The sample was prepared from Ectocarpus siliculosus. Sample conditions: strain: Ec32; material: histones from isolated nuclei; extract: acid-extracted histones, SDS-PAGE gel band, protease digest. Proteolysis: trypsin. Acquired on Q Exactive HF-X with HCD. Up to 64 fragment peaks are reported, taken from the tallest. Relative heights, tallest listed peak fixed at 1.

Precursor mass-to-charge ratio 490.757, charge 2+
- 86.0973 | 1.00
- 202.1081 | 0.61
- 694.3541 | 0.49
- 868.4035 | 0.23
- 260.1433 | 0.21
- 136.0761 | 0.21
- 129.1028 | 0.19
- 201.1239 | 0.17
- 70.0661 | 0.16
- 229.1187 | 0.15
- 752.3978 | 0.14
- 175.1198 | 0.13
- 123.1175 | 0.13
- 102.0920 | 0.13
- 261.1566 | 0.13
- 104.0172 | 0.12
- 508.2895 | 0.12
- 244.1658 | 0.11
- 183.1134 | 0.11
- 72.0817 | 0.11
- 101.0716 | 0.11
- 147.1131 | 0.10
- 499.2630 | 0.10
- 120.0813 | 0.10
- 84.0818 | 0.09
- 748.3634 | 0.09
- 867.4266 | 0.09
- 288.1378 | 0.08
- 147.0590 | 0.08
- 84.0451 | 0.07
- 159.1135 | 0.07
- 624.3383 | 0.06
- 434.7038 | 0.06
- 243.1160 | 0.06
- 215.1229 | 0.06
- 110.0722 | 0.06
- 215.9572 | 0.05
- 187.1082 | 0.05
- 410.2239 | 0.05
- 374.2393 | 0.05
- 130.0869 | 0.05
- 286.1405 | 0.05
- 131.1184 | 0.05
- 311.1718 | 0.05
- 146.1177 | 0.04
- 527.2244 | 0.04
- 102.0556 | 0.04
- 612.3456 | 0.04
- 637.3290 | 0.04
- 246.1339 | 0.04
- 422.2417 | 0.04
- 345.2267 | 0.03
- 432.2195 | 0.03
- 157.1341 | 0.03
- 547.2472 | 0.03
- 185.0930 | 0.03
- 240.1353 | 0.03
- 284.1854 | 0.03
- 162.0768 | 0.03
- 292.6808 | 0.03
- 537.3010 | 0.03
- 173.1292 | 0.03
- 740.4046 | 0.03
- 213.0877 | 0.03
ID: LDGASYLNK
Confidence: 99%
Mods: none; Calculated monoisotopic mass: 979.4975 Da; Intensity explained: 36%; Backbone bonds with an ion: 8 of 8; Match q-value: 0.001; Source protein: glucose-6-phosphate 1-epimerase (Esi_0203_0052, D7FQL5); Protein positions: 204-212; Protein's organism: Ectocarpus siliculosus; Precursor neutral mass: 979.499 Da; Order taken from the database: none
Ions assigned:
- 86.0973 | 1.00 "imm. L/I"
- 202.1081 | 0.61 "unknown"
- 694.3541 | 0.49 "unknown"
- 868.4035 | 0.23 "unknown"
- 260.1433 | 0.21 "unknown"
- 136.0761 | 0.21 "imm. Y"
- 129.1028 | 0.19 "y1-H2O"
- 201.1239 | 0.17 "a2"
- 70.0661 | 0.16 "unknown"
- 229.1187 | 0.15 "b2"
- 752.3978 | 0.14 "y7"
- 175.1198 | 0.13 "unknown"
- 123.1175 | 0.13 "unknown"
- 102.0920 | 0.13 "unknown"
- 261.1566 | 0.13 "y2"
- 104.0172 | 0.12 "unknown"
- 508.2895 | 0.12 "unknown"
- 244.1658 | 0.11 "unknown"
- 183.1134 | 0.11 "unknown"
- 72.0817 | 0.11 "unknown"
- 101.0716 | 0.11 "unknown"
- 147.1131 | 0.10 "y1"
- 499.2630 | 0.10 "unknown"
- 120.0813 | 0.10 "unknown"
- 84.0818 | 0.09 "imm. K-NH3"
- 748.3634 | 0.09 "unknown"
- 867.4266 | 0.09 "y8"
- 288.1378 | 0.08 "unknown"
- 147.0590 | 0.08 "unknown"
- 84.0451 | 0.07 "unknown"
- 159.1135 | 0.07 "unknown"
- 624.3383 | 0.06 "y5"
- 434.7038 | 0.06 "unknown"
- 243.1160 | 0.06 "unknown"
- 215.1229 | 0.06 "unknown"
- 110.0722 | 0.06 "unknown"
- 215.9572 | 0.05 "unknown"
- 187.1082 | 0.05 "unknown"
- 410.2239 | 0.05 "unknown"
- 374.2393 | 0.05 "y3"
- 130.0869 | 0.05 "y1-NH3"
- 286.1405 | 0.05 "b3"
- 131.1184 | 0.05 "unknown"
- 311.1718 | 0.05 "unknown"
- 146.1177 | 0.04 "unknown"
- 527.2244 | 0.04 "unknown"
- 102.0556 | 0.04 "unknown"
- 612.3456 | 0.04 "unknown"
- 637.3290 | 0.04 "unknown"
- 246.1339 | 0.04 "unknown"
- 422.2417 | 0.04 "unknown"
- 345.2267 | 0.03 "unknown"
- 432.2195 | 0.03 "unknown"
- 157.1341 | 0.03 "unknown"
- 547.2472 | 0.03 "unknown"
- 185.0930 | 0.03 "unknown"
- 240.1353 | 0.03 "unknown"
- 284.1854 | 0.03 "unknown"
- 162.0768 | 0.03 "unknown"
- 292.6808 | 0.03 "unknown"
- 537.3010 | 0.03 "y4"
- 173.1292 | 0.03 "unknown"
- 740.4046 | 0.03 "unknown"
- 213.0877 | 0.03 "unknown"